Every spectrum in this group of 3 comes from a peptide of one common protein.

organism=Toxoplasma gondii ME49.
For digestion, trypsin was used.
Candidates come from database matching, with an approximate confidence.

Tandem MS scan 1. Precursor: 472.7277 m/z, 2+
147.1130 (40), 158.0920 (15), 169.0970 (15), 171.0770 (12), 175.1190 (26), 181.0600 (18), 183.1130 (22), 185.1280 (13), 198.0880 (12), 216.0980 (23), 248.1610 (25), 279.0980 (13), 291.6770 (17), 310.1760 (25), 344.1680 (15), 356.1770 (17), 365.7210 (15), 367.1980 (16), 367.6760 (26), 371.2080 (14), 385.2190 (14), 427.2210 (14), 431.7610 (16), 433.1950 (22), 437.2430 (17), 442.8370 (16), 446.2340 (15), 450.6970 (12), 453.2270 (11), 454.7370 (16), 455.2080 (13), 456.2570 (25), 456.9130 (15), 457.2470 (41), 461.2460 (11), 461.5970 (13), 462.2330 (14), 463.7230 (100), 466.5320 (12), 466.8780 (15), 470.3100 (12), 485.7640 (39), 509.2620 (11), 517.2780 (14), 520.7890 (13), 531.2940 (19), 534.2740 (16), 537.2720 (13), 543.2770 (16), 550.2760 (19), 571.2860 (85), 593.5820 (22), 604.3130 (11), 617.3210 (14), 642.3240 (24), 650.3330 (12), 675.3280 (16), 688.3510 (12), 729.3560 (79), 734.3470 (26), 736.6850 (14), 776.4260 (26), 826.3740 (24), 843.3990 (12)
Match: TNSANFYK
Chance of being right: 99%
Fragment ions: {"y1": 147.1130, "y2": 310.1760, "y3": 457.2470, "y4": 571.2860, "y5": 642.3240, "y6": 729.3560, "y7": 843.3990, "b2": 216.0980, "y6-H2O++": 356.1770, "y7-NH3": 826.3740, "b2-H2O": 198.0880, "prec-H2O++": 463.7230}

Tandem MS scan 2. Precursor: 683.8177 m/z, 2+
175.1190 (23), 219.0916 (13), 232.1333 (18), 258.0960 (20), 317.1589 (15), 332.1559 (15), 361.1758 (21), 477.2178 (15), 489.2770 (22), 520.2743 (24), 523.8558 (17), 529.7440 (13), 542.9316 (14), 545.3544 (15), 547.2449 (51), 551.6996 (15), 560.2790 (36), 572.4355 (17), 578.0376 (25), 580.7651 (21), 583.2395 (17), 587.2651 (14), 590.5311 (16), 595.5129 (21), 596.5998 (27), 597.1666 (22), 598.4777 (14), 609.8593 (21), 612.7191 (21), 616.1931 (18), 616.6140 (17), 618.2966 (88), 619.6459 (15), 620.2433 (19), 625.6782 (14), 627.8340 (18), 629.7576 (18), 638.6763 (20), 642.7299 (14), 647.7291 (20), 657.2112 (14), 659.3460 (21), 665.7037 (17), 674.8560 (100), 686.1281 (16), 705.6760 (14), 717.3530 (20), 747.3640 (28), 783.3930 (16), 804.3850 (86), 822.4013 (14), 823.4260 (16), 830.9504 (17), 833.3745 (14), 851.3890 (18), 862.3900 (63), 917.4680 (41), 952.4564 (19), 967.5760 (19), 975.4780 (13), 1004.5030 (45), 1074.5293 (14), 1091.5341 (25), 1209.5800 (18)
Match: GSMSSLSVAGEEGR
Chance of being right: 99%
Fragment ions: {"y1": 175.1190, "y5": 547.2449, "y7": 717.3530, "y8": 804.3850, "y9": 917.4680, "y10": 1004.5030, "y11": 1091.5341}

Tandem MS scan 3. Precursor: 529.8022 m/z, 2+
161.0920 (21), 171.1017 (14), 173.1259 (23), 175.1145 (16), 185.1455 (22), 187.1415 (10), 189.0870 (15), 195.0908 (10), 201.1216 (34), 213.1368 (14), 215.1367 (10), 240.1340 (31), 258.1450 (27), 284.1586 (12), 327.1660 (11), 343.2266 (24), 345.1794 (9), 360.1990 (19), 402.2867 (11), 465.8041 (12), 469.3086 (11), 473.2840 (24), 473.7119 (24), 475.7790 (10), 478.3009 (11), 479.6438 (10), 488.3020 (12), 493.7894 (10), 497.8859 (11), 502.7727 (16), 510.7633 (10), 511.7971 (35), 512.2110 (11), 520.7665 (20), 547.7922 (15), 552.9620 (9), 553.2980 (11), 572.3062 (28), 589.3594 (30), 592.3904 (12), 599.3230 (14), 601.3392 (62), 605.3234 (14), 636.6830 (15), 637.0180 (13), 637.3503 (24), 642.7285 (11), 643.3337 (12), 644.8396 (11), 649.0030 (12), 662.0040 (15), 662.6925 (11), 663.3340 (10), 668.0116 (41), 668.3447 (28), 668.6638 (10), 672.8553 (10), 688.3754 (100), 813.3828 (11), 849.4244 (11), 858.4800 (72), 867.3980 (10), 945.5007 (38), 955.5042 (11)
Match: LSGLSGALGQR
Chance of being right: 99%
Fragment ions: {"y3": 360.1990, "y4": 473.2840, "y6": 601.3392, "y7": 688.3754, "y9": 858.4800, "y10": 945.5007, "b2": 201.1216, "b3": 258.1450, "b3-H2O": 240.1340, "a2": 173.1259, "int(SGLS)": 345.1794}

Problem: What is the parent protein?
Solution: Chorein N-terminal domain-containing protein (TGME49_291180, S8F0C5).